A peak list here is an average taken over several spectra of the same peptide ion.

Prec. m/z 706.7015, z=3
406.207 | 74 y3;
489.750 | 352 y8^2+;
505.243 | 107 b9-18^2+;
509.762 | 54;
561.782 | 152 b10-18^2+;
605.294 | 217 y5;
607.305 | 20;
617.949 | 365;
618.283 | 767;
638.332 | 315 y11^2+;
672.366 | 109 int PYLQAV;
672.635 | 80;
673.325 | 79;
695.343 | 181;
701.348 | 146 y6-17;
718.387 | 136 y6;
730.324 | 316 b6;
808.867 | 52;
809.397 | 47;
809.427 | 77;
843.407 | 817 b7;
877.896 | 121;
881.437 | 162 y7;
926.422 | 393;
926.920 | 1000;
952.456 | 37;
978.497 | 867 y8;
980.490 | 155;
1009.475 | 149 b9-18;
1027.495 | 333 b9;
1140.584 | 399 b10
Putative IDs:
1. RLEESDLPSLPYLQAVC(+57.02)K: 90%
Modified residues: carbamidomethylation on C17 | Molecular formula: C93H152N24O30S | Calculated monoisotopic mass: 2117.0827 Da | Residues whose order the peaks leave open: R1-D6, P8-S9, Q14-A15, V16-K18

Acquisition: The sample under study is from Zea mays. Method used for fragmentation: CID.